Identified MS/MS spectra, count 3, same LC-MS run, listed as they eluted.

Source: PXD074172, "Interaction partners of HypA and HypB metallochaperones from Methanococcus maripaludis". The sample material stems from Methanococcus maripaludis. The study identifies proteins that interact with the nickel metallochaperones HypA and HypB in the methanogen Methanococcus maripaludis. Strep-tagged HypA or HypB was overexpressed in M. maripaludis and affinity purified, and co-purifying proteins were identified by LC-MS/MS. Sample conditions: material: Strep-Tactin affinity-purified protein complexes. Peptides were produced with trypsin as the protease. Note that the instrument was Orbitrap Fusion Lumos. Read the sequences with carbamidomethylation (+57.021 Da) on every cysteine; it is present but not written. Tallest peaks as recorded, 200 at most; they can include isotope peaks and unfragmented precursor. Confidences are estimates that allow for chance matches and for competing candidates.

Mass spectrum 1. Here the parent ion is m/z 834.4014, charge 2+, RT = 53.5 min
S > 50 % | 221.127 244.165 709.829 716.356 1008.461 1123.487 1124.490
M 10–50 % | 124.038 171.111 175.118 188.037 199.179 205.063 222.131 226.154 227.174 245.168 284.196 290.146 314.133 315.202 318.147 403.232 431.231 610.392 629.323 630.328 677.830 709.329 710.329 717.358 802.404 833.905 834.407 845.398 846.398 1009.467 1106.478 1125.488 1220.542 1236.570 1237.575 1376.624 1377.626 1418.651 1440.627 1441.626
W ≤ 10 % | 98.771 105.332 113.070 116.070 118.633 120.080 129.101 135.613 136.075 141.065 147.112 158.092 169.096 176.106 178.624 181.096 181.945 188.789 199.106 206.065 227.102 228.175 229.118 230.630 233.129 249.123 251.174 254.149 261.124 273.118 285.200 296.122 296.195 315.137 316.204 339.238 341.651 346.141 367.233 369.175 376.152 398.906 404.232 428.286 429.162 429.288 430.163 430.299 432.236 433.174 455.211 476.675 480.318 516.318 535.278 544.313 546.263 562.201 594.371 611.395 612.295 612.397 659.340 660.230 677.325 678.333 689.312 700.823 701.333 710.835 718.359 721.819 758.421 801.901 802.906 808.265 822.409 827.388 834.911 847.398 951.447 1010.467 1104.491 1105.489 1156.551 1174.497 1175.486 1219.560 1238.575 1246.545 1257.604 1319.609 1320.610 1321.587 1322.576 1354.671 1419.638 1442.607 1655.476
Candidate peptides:
1. LLGM[Oxidation]IDYESPEIDR isolated at M+1 (confidence 99%)
Formula: C72H115N17O26S
Bonds covered: 11 of 13
Peak identities:
* 1123.49 = y9
* 1008.46 = y8
* 1124.49 = y9 iso1
* 716.36 = y6
* 1236.57 = y10
* 199.18 = a2
* 845.40 = y7
* 1237.58 = y10 iso1
* 629.32 = y5
* 284.20 = b3
* 834.41 = prec^2+ iso1
* 175.12 = y1
* 1009.47 = y8 iso1
* 431.23 = b4
* 205.06 = GM[Oxidation] internal
* 318.15 = LGM[Oxidation] internal
* 1376.62 = y12-CH4SO
* 1377.63 = y12-CH4SO iso1
* 717.36 = y6 iso1
* 846.40 = y7 iso1
* 1440.63 = y12
* 227.17 = b2
* 1125.49 = y9 iso2
* 1441.63 = y12 iso1
* 290.15 = y2
* 630.33 = y5 iso1
* 403.23 = y3
* 833.91 = prec^2+
* 314.13 = ESP internal
* 171.11 = LG internal
* 802.40 = prec-CH4SO^2+ iso1
* 834.91 = prec^2+ iso2
* 1238.58 = y10 iso2
* 433.17 = GM[Oxidation]ID internal
* 199.11 = PE-CO internal
* 1320.61 = y11-CH4SO iso1
* 516.32 = a5
* 801.90 = prec-CH4SO^2+
* 827.39 = y7-H2O
* 612.30 = y5-NH3
* 432.24 = b4 iso1
* 227.10 = PE internal
* 544.31 = b5
* 233.13 = M[Oxidation]I-CO internal
* 1010.47 = y8 iso2
* 404.23 = y3 iso1
* 802.91 = prec-CH4SO^2+ iso2
* 847.40 = y7 iso2
* 718.36 = y6 iso2
* 951.45 = b8
* 136.08 = Y immonium
* 822.41 = b7
* 659.34 = b6
* 296.12 = ESP-H2O internal
* 480.32 = b5-CH4SO
* 158.09 = y1-NH3
* 315.14 = ESP internal iso1
* 273.12 = y2-NH3
* 376.15 = M[Oxidation]ID internal
* 1319.61 = y11-CH4SO
* 455.21 = PEID internal
* 367.23 = b4-CH4SO
* 261.12 = M[Oxidation]I internal
* 285.20 = b3 iso1
* 228.18 = b2 iso1
* 229.12 = ID internal
* 206.07 = GM[Oxidation] internal iso1

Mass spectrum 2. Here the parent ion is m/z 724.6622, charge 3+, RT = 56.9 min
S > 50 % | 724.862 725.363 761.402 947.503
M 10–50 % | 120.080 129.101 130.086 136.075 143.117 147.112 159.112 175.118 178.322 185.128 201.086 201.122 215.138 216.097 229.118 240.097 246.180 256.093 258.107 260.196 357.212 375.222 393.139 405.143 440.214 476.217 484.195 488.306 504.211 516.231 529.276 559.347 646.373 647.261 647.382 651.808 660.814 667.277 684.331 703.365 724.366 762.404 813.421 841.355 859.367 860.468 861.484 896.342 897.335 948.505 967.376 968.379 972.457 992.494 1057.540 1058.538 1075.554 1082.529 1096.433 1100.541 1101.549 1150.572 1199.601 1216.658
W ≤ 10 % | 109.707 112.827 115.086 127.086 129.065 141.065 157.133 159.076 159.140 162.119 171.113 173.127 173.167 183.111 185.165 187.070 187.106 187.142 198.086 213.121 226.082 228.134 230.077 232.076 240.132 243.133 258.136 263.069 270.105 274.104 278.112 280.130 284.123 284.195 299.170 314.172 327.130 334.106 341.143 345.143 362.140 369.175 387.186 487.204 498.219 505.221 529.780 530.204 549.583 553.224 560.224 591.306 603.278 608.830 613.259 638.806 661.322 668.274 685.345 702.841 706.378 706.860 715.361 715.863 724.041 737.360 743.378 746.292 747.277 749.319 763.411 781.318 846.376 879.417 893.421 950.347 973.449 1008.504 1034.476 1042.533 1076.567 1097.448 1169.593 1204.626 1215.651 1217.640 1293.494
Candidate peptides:
1. AADM[Oxidation]VYNDAEQSVDSAIEVK isolated at M+1 (confidence 99%)
Formula: C90H143N23O37S
Bonds covered: 17 of 19
Peak identities:
* 761.40 = y7
* 947.50 = y9
* 504.21 = b5
* 860.47 = y8
* 762.40 = y7 iso1
* 896.34 = b8
* 646.37 = y6
* 948.51 = y9 iso1
* 476.22 = a5
* 258.11 = b3
* 246.18 = y2
* 1075.55 = y10
* 147.11 = y1
* 375.22 = y3
* 405.14 = b4
* 357.21 = y3-H2O
* 667.28 = b6
* 1058.54 = y10-NH3
* 488.31 = y4
* 129.10 = y1-H2O
* 201.12 = EV-CO internal
* 136.08 = Y immonium
* 229.12 = EV internal
* 256.09 = DSA-H2O internal
* 130.09 = y1-NH3
* 1096.43 = b10
* 529.28 = y10-H2O^2+
* 215.14 = IE-CO internal
* 647.38 = y6 iso1
* 967.38 = b9
* 440.21 = b5-CH4SO
* 159.11 = SV-CO internal
* 216.10 = QS internal
* 185.13 = AI internal
* 240.10 = b3-H2O
* 393.14 = YND internal
* 968.38 = b9 iso1
* 559.35 = y5
* 201.09 = AE internal
* 1057.54 = y10-H2O
* 763.41 = y7 iso2
* 157.13 = AI-CO internal
* 115.09 = a2
* 341.14 = b4-CH4SO
* 950.35 = b9-NH3
* 529.78 = y10-H2O^2+ iso1
* 230.08 = ND internal
* 387.19 = DSAI internal
* 334.11 = ADM[Oxidation] internal
* 362.14 = DM[Oxidation]V internal
* 198.09 = QS-H2O internal
* 243.13 = IE internal
* 263.07 = DM[Oxidation] internal
* 781.32 = b7
* 1293.49 = b12-H2O
* 603.28 = b6-CH4SO
* 187.11 = SV internal
* 159.08 = SA internal
* 314.17 = AIE internal
* 187.07 = AD internal
* 278.11 = YN internal
* 274.10 = DSA internal
* 141.07 = SA-H2O internal

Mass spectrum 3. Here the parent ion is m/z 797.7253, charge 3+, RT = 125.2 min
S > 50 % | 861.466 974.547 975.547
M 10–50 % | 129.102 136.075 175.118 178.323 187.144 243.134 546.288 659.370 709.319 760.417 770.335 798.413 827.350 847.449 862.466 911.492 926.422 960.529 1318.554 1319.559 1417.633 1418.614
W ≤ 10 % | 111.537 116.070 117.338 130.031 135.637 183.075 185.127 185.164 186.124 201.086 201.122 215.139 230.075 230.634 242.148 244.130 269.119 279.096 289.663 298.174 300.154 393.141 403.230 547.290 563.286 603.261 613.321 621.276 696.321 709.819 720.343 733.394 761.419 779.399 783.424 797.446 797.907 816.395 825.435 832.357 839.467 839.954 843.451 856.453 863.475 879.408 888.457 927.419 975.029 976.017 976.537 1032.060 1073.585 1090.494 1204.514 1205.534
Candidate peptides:
1. KEEYGYGVYDNVITTLE[Methyl]VER (confidence 85%)
Formula: C107H163N25O37
Bonds covered: 12 of 19
Peak identities:
* 861.47 = y7
* 974.55 = y8
* 975.55 = y8 iso1
* 862.47 = y7 iso1
* 760.42 = y6
* 136.08 = Y immonium
* 546.29 = y4
* 926.42 = b8
* 659.37 = y5
* 1319.56 = b11 iso1
* 1318.55 = b11
* 709.32 = b12^2+
* 1417.63 = b12
* 175.12 = y1
* 827.35 = b7
* 770.34 = b6
* 243.13 = E[Methyl]V internal
* 187.14 = IT-CO internal
* 761.42 = y6 iso1
* 393.14 = YDN internal
* 1204.51 = b10
* 215.14 = IT internal
* 403.23 = y3
* 863.48 = y7 iso2
* 547.29 = y4 iso1
* 927.42 = b8 iso1
* 279.10 = YD internal
* 230.08 = DN internal
* 843.45 = y7-H2O
* 709.82 = b12^2+ iso1